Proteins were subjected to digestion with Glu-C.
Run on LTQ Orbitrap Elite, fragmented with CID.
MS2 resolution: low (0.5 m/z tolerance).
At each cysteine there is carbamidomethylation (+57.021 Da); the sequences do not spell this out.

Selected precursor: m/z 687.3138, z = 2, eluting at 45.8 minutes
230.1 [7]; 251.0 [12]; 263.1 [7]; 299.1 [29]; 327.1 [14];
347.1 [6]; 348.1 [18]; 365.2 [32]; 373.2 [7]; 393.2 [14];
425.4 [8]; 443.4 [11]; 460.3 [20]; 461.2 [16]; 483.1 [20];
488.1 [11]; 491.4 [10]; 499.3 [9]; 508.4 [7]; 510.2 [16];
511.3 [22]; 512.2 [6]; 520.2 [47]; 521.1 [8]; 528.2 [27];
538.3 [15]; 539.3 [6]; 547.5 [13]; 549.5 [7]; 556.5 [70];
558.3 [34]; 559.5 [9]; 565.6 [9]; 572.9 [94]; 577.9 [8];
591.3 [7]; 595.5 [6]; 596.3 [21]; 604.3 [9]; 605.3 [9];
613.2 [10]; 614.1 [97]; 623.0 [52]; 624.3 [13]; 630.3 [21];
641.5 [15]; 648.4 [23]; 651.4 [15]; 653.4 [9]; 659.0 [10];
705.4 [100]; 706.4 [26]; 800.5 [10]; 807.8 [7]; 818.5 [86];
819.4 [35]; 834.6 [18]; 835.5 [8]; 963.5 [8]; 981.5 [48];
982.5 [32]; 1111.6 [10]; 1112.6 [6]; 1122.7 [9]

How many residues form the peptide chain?
A total of 12 residues.

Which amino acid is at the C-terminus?
Glutamate, symbol E.

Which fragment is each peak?
- 230.1: b3
- 263.1: y2
- 365.2: a4
- 393.2: b4
- 491.4: y8++
- 520.2: y4
- 521.1: y4 iso1
- 528.2: a5
- 538.3: b5-H2O
- 539.3: b5-H2O iso1
- 556.5: b10++
- 572.9: y9++
- 630.3: y5-H2O or y10++
- 648.4: y5
- 651.4: b6-H2O
- 659.0: y11++
- 705.4: y6
- 706.4: y6 iso1
- 818.5: y7
- 819.4: y7 iso1
- 963.5: y8-H2O
- 981.5: y8
- 1111.6: b10
- 1112.6: b10 iso1

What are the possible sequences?
GGDYYLGKKEDE
Posterior probability: 99%

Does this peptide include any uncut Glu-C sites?
1 missed: after E10.